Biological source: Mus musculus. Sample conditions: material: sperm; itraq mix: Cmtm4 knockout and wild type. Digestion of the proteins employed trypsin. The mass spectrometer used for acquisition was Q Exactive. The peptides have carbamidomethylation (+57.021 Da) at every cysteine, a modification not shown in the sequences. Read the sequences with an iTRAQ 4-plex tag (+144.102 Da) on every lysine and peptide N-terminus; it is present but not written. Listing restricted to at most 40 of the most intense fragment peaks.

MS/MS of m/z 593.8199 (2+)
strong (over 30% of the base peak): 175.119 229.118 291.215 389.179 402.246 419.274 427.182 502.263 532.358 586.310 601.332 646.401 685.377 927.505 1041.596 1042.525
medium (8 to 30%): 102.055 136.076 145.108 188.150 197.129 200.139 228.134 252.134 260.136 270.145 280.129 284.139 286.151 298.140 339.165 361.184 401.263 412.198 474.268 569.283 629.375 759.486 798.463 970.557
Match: DEIVPWQR
Posterior probability: 99%
Calculated monoisotopic mass: 1185.6264 Da
Intensity explained: 41%
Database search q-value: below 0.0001
Species: Mus musculus
Observed mass: 1185.625 Da
Order taken from the database: P5-Q7
Annotation:
102.055  immonium E
145.108  tag ion
175.119  y(1)
260.136  b(1)
286.151  y(2)-NH3
361.184  a(2)
389.179  b(2)
412.198  internal PWQ
474.268  a(3)
502.263  b(3)
569.283  y(4)-NH3
586.310  y(4)
601.332  b(4)
685.377  y(5)
798.463  y(6)
927.505  y(7)